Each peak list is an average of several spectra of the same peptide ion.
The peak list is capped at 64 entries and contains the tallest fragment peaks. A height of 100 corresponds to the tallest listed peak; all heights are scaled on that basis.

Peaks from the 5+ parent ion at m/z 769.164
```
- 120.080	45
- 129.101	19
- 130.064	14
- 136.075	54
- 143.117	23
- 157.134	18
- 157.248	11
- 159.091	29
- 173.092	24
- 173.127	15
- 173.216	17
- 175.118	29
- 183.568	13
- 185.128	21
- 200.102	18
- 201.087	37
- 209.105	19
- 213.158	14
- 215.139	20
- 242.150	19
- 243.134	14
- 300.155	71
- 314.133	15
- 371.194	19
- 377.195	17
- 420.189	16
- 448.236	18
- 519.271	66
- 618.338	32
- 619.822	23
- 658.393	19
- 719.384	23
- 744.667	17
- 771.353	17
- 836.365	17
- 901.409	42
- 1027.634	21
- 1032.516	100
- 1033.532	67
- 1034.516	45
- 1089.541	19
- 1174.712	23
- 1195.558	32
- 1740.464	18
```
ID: AEVMDVANAVLDGTDAVM(ox)LSAETAAGQYPSETVAAMAR [90%]
Modifications: oxidation on M18; Formula: C160H261N43O60S3; Share of listed intensity explained: 57%; Bonds covered: 11 of 37; Source protein: Pyruvate kinase II (pykA, P21599); Order not shown by the fragments: A1-E2, M4-A9, V10-Q27, P29-E31, M36-A37
Identified fragments: 136.08 imm. Y | 173.09 a2 | 175.12 y1 | 200.10 int AAG | 201.09 b2 | 213.16 int VL | 242.15 int VAA | 300.16 b3 | 314.13 int PSE | 377.20 y3 | 420.19 int AGQY | 448.24 y4 | 519.27 y5 | 618.34 y6 | 719.38 y7 | 901.41 b9 | 1032.52 y10 | 1033.53 y10 13C | 1195.56 y11

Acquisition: Source species: Escherichia coli. Fragmentation type: HCD.